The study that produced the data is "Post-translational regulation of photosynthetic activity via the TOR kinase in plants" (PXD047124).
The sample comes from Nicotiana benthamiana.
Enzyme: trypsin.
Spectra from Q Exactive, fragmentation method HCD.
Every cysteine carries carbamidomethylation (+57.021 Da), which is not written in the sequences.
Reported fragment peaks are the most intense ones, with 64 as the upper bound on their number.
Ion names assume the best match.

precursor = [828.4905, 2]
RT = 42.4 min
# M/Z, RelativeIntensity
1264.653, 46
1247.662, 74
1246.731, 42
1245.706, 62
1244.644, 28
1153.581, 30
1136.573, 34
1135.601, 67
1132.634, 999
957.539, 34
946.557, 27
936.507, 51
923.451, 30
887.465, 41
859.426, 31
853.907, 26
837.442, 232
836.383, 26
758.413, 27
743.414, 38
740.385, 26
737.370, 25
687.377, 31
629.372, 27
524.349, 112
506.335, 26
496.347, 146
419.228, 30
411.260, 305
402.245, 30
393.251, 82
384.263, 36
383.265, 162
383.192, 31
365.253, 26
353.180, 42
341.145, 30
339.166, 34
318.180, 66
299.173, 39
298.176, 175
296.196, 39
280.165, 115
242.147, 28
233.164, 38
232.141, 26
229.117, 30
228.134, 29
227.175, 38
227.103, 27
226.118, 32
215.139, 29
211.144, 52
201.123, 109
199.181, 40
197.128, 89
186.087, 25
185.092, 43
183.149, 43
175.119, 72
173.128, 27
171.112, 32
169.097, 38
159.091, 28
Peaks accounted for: int(SL-CO) 173.128, y1 175.119, a2 183.149, int(PS) 185.092, int(PV) 197.128, int(LI-CO) 199.181, int(SL) 201.123, b2 211.144, int(PE) 227.103, int(LI) 227.175, b3-H2O 280.165, int(PVV) 296.196, b3 298.176, a4 383.265, b4-H2O 393.251, b4 411.260, y7++ 419.228, a5 496.347, b5-H2O 506.335, b5 524.349, y6 740.385, y7 837.442, y8 936.507, y10 1132.634, y11 1245.706
Suggested sequence: LPSLIPVVPPPELER [0.99]
Theoretical neutral mass: 1654.9658 Da
Precursor error: +0.4 ppm
Backbone bonds with an ion: 8 of 14
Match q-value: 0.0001
From protein: Uncharacterized protein LOC104231083 (LOC104231083, A0A1U7WUN8)
Precursor neutral mass: 1654.966 Da